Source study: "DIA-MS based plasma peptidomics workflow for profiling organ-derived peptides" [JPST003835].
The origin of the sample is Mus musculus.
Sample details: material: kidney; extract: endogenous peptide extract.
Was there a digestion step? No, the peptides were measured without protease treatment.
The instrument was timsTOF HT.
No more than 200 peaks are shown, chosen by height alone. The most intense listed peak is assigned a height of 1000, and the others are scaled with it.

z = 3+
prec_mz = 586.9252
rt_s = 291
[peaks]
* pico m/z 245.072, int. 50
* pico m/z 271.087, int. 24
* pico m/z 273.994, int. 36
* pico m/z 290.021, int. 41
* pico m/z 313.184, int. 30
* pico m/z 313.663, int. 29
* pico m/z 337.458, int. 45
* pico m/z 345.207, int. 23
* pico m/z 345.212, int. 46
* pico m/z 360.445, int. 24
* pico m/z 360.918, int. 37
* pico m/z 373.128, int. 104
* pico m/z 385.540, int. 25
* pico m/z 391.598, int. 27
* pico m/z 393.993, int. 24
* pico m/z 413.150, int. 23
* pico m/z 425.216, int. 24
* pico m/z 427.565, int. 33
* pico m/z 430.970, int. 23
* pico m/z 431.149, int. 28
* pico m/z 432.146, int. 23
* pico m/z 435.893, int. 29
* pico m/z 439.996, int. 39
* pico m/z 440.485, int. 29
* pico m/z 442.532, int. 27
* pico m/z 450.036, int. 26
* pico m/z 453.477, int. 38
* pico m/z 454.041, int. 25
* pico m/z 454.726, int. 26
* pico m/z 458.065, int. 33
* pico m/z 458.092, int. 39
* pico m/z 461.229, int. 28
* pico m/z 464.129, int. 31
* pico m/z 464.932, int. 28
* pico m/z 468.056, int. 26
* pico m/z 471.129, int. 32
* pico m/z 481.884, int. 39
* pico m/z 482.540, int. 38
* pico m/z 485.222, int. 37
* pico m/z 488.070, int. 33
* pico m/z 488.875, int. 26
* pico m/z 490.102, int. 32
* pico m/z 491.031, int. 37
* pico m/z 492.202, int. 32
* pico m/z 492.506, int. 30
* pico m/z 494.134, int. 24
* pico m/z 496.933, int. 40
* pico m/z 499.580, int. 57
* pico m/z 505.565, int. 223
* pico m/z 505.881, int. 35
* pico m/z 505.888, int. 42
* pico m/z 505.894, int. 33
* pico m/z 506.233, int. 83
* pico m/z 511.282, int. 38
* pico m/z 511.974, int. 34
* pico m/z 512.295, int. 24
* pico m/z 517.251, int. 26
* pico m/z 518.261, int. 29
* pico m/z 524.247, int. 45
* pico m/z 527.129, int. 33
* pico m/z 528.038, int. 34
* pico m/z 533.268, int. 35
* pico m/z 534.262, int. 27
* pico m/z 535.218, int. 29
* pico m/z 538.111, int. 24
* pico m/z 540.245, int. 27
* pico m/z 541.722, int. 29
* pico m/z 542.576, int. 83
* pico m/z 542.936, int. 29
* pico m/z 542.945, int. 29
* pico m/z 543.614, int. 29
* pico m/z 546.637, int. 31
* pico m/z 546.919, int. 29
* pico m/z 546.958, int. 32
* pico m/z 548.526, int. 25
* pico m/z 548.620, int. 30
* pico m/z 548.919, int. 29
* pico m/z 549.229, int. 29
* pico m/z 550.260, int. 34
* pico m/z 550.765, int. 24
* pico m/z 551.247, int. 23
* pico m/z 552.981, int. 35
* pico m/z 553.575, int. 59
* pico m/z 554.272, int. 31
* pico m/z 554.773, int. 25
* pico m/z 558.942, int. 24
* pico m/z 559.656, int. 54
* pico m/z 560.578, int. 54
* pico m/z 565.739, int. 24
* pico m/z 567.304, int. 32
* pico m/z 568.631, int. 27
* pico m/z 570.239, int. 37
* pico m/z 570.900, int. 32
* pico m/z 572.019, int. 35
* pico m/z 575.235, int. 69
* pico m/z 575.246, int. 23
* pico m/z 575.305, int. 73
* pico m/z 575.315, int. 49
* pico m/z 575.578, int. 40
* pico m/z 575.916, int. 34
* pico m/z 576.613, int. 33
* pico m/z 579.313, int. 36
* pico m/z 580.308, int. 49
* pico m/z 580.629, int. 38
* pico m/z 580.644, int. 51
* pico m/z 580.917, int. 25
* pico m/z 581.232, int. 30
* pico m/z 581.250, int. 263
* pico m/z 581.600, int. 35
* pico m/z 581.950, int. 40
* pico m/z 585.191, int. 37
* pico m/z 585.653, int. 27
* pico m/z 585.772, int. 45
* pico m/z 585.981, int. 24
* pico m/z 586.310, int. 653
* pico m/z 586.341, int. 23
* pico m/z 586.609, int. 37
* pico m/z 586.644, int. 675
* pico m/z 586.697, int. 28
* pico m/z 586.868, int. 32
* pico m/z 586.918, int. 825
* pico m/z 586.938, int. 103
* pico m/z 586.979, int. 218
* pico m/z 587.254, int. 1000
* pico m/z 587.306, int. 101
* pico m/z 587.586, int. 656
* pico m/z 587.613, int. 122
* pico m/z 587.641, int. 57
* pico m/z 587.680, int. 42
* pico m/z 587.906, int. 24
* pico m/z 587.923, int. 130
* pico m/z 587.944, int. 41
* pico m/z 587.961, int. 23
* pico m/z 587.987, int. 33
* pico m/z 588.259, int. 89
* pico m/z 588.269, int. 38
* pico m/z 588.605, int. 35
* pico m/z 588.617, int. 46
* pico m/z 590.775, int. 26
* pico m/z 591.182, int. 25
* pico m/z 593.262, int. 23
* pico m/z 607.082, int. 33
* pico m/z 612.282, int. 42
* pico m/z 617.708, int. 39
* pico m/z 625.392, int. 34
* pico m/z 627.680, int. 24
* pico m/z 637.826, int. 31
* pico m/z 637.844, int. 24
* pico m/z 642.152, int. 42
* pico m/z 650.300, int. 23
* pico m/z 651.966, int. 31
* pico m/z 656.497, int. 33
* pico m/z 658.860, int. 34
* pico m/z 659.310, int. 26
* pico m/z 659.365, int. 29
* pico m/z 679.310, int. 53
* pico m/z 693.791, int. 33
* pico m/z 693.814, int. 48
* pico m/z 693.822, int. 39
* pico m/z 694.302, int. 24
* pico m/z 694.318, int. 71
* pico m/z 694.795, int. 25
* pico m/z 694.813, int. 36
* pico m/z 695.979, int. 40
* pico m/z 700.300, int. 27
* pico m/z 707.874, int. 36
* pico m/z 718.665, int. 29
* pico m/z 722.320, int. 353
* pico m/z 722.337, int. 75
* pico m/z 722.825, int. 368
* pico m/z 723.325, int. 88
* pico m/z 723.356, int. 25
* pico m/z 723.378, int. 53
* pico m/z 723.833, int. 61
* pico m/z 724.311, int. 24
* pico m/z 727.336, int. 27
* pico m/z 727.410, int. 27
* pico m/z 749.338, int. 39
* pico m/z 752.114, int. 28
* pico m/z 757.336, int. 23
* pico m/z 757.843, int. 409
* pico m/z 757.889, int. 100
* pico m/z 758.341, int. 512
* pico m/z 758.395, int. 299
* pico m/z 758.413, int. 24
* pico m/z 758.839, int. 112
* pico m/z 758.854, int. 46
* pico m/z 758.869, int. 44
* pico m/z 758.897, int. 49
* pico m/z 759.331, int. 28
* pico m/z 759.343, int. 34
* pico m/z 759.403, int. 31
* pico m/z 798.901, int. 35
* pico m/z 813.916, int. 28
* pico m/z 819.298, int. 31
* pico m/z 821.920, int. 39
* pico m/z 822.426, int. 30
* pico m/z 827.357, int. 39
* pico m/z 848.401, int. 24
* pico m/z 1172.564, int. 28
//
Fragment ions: 550.260 y9++, 650.300 y11++ +EA, 693.822 y12++ +S, 722.337 y13++ +G, 481.884 y13+++, 757.843 y14++ +A, 505.565 y14+++, 245.072 b2 +DE, 373.128 b4 +AG, 541.722 b10++, 570.239 b11++ +G, 659.310 y6-H2O, 749.338 y14-NH3++, 580.917 precursor-H2O+++, 581.250 precursor-NH3+++, 586.918 precursor+++, 505.894 y14+++ isotope, 550.765 y9++ isotope, 587.254 precursor+++ isotope, 587.586 precursor+++ 2nd isotope, 758.341 y14++ isotope, 758.839 y14++ 2nd isotope
Leading candidate: DEAGSEAHREGETRNT - probable
Formula: C67H107N25O31
Calculated monoisotopic mass: 1757.7565 Da
Share of listed intensity explained: 34%
Bond coverage: 7 of 15
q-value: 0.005
Source protein: Fibrinogen alpha chain (Fga, E9PV24)
Location: 527-542
Neutral mass: 1757.754 Da